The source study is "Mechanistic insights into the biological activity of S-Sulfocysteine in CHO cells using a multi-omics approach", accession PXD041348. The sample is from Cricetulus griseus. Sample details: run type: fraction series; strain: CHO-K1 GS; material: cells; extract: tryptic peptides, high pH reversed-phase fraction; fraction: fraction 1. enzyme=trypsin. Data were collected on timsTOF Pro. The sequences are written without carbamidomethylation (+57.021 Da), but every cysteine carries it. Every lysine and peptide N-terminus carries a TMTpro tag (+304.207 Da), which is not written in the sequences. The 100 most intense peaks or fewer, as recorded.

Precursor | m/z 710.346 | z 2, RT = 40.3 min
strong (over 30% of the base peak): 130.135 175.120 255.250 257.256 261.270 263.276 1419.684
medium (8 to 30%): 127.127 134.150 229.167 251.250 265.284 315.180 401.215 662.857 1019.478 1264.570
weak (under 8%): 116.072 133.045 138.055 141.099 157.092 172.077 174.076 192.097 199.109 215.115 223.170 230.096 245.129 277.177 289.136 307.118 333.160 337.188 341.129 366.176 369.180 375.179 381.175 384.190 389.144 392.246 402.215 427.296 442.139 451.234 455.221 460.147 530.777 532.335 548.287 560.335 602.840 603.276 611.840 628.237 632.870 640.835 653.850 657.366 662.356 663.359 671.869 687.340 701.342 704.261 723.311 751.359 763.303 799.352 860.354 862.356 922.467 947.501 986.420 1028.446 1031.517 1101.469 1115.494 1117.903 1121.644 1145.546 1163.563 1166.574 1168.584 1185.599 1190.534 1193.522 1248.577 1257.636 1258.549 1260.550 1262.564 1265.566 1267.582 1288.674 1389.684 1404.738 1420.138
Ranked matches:
1. SPAPCSDPER, secure
Modifications: only the fixed ones
Formula: C52[13C]7H95N15[15N]2O21S
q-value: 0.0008
Source protein: HIRA-interacting protein 3 (Hirip3, G3I4I2)
Location: 80-89
Measured neutral mass: 1418.677 Da
Stretches of unproven order: P2-A3, S6-D7, P8-E9
Annotation: 175.120 = y1+; 401.215 = y3+; 603.276 = y5+; 763.303 = y6+; 860.354 = y7+; 1028.446 = y9+; 392.246 = b1+; 560.335 = b3+; 1019.478 = b7+; 384.190 = y3-NH3+; 532.335 = a3+; 701.342 = precursor-H2O++; 1419.684 = precursor+; 127.127 = tag reporter; 130.135 = tag reporter; 134.150 = tag reporter; 402.215 = y3+ isotope